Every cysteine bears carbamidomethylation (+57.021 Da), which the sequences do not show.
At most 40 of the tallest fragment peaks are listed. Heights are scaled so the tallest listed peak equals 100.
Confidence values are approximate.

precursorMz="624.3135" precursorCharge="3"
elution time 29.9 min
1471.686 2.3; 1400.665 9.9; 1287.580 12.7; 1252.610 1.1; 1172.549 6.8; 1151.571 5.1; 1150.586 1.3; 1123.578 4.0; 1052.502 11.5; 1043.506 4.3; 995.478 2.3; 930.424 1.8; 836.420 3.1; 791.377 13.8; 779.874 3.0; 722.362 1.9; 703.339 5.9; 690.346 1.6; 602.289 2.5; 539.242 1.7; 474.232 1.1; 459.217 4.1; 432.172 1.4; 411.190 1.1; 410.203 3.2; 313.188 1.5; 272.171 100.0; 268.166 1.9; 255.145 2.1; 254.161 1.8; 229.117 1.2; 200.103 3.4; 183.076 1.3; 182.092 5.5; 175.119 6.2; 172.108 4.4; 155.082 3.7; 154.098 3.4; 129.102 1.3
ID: QAIDELRGEGVTQSDPR - 99%
PTMs: none; Formula: C76H127N25O30; Calculated monoisotopic mass: 1869.9181 Da; Precursor mass error: +0.3 ppm; Share of listed intensity explained: 77%; Bonds covered: 8 of 16; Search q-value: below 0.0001; Organism: Sordaria macrospora; Order not fixed by the main ion series: Q1-A2, E5-V11, S14-D15
Annotation:
172.11 → a2
175.12 → y1
182.09 → b2-H2O
183.08 → b2-NH3
200.10 → b2
229.12 → internal-ID
254.16 → y2-H2O
255.15 → y2-NH3
272.17 → y2
313.19 → b3
410.20 → b4-H2O
411.19 → b4-NH3
432.17 → internal-TQSD
474.23 → y4
539.24 → b5-H2O
602.29 → y5
690.35 → b13-H2O^2+
703.34 → y6
722.36 → y13^2+
779.87 → y14^2+
791.38 → b15-H2O^2+
836.42 → y15^2+
995.48 → b9-NH3
1052.50 → b10-NH3
1150.59 → b11-H2O
1151.57 → b11-NH3
1252.61 → b12-NH3

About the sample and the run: The material is from Sordaria macrospora. Sample details: strain: R19027 (wild type); genotype: wild type; genome: PRJNA391581; material: mycelium; time: 7 days; medium: BMM liquid medium; method: trypsin digestion, pH 8. For digestion, trypsin was used.